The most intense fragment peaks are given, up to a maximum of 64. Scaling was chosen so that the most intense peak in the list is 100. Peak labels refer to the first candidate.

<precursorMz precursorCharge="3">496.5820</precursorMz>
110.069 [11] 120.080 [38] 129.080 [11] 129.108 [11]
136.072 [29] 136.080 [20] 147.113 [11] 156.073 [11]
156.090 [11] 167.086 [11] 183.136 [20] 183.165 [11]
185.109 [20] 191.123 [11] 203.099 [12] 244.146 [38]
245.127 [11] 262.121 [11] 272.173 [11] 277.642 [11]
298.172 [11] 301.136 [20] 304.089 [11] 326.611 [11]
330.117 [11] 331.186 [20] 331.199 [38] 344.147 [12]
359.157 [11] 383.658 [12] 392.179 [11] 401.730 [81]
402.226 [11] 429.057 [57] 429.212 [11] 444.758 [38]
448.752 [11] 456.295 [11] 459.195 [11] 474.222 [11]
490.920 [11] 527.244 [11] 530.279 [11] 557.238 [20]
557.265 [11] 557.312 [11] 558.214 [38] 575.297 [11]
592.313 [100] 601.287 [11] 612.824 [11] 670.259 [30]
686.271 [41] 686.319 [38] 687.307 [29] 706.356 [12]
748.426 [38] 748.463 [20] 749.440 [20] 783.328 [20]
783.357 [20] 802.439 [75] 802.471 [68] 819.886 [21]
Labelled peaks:
147.113  y1 +K
331.199  y3 +PS
592.313  y5 +FN
802.439  y7 +PI
401.730  y7^2
530.279  y9^2 +QE
301.136  b2 +YH
557.238  b4 +QQ
686.271  b5 +E
783.328  b6 +P
392.179  b6^2
575.297  y5-NH3
383.658  b6-NH3^2
136.072  a1
490.920  precursor-NH3^3
110.069  Imm-H
120.080  Imm-F
402.226  y7^2 13C
Match: YHQQEPIFNPSK
Match probability: 99%
Alternative assignments: none found
Modifications: none
Theoretical neutral mass: 1486.7205 Da
Mass error: +2.5 ppm
Cleavages seen: 8 of 11
Order not fixed by the main ion series: Y1-H2, F8-N9, P10-S11

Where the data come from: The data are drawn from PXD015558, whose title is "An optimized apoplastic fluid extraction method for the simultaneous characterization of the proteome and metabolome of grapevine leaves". Organism: Vitis vinifera. Proteolysis was carried out with trypsin. Which instrument? TripleTOF 6600.